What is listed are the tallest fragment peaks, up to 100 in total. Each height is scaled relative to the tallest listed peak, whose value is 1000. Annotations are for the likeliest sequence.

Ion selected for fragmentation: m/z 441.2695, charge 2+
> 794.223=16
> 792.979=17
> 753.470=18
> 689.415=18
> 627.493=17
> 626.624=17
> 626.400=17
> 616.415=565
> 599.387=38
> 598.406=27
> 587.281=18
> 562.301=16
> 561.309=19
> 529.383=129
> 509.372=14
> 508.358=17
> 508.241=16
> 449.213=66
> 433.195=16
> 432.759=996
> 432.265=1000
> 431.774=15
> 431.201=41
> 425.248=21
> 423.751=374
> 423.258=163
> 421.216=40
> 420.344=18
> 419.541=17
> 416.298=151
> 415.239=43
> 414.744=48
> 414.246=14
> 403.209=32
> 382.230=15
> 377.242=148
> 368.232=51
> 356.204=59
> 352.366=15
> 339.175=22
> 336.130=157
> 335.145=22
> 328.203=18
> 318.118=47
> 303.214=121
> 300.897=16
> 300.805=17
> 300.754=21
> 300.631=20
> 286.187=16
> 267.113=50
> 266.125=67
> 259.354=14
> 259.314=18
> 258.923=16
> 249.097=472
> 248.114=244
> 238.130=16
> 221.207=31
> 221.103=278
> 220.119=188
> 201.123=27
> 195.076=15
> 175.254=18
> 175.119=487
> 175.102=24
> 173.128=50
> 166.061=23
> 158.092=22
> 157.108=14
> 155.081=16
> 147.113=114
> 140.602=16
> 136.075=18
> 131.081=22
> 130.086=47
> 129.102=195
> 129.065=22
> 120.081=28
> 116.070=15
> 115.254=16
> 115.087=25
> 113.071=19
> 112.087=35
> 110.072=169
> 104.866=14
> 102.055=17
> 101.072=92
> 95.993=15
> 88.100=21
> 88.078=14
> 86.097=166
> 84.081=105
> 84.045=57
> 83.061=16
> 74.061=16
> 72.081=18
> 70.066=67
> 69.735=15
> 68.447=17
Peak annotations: y1 +R at 175.12 | y2 +K at 303.21 | y3 +L at 416.30 | y4 +L at 529.38 | y5 +S at 616.42 | y6 +H at 753.47 | y6^2 at 377.24 | b2 +QH at 266.13 | y1-H2O at 157.11 | y1-NH3 at 158.09 | y2-NH3 at 286.19 | y5-H2O at 598.41 | y5-NH3 at 599.39 | y6-H2O^2 at 368.23 | b2-H2O at 248.11 | b2-NH3 at 249.10 | b3-H2O at 335.15 | b3-NH3 at 336.13 | b4-NH3 at 449.21 | b5-H2O at 561.31 | b5-NH3 at 562.30 | b6-H2O at 689.42 | a1 at 101.07 | a2 at 238.13 | p-H2O^2 at 432.27 | p-NH3^2 at 432.76 | internal SL-CO at 173.13 | internal SL at 201.12 | immonium Q-NH3 at 84.05 | immonium K-NH3 at 84.08 | immonium L/I at 86.10 | immonium H at 110.07 | immonium R-NH3 at 112.09
Peptide matches:
1) QHSLLKR, secure
PTMs: none | Formula: C38H68N14O10 | Calculated monoisotopic mass: 880.5243 Da | Mass error: +0.2 ppm | From protein: Small ribosomal subunit protein uS19 (RPS15, P62841)

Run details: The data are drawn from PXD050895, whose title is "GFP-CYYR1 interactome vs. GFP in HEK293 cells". The specimen is from Homo sapiens. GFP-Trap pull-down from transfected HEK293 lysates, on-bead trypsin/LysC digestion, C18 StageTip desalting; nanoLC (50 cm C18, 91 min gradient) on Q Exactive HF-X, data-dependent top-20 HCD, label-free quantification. Sample conditions: strain: HEK293; material: cell lysate; extract: GFP-Trap affinity pull-down. Enzyme used for proteolysis: trypsin. The measurements used Q Exactive HF-X as the mass spectrometer and HCD for fragmentation.